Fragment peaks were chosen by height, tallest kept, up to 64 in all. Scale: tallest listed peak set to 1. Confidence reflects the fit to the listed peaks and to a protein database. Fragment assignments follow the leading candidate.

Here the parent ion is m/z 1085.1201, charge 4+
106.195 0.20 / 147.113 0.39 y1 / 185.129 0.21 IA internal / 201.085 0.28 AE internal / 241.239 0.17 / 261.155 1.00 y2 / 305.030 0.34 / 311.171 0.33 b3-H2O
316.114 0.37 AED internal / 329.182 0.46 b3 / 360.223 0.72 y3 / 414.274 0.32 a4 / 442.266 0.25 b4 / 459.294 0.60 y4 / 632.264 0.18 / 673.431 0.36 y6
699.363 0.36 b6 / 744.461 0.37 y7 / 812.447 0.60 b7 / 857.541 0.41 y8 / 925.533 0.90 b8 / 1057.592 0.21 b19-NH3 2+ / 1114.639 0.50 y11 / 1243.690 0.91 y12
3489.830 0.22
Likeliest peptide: ITNIQEILPVLEQVVQQGKPLLLIAEDVEGEALATLVVNK
Confidence: 90%
Formula: C196H334N48O61
Calculated mass: 4336.4509 Da
Error: +0.1 ppm
Explained intensity: 90%
Cleavages seen: 14 of 39
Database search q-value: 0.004
Neutral mass: 4336.451 Da

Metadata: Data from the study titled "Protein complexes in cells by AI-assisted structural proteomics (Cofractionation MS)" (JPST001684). Biological source: Bacillus subtilis subsp. subtilis str. 168. Experimental condition: strain: 168. Enzymatic digestion was performed using trypsin. Instrument | Q Exactive.